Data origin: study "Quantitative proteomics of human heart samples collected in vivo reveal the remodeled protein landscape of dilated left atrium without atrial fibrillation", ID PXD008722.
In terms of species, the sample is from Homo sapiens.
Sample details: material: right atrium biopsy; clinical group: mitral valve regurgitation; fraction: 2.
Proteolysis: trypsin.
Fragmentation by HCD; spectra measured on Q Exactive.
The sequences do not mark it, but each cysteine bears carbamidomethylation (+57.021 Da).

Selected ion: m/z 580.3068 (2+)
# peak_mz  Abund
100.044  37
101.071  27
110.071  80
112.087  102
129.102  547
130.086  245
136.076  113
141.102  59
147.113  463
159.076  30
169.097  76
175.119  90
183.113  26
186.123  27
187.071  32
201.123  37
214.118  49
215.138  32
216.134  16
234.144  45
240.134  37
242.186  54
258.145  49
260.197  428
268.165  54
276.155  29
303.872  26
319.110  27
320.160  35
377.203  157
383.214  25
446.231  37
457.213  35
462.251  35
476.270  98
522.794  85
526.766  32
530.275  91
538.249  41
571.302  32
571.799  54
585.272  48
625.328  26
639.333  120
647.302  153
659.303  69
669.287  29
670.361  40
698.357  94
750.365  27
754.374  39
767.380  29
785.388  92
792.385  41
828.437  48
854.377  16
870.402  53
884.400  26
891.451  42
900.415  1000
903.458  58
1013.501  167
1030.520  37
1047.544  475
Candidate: DANRQISDLK [0.99]
Molecular formula: C47H82N16O18; Theoretical neutral mass: 1158.5993 Da; Precursor mass error: -0.2 ppm; Intensity explained: 58%; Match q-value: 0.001; Organism: Homo sapiens; Precursor neutral mass: 1158.599 Da; Order not shown by the fragments: N3-R4
Fragment annotation:
ion	m/z
Q immonium	101.071
R-NH3 immonium	112.087
y1-H2O	129.102
y1-NH3	130.086
y1	147.113
a2	159.076
int. IS-H2O	183.113
b2	187.071
int. IS	201.123
y2-H2O	242.186
y2	260.197
b4	457.213
y4	462.251
y9^2	522.794
p-H2O^2	571.302
b5	585.272
a6	670.361
b6	698.357
b7-H2O	767.380
b7	785.388
b8	900.415
b9	1013.501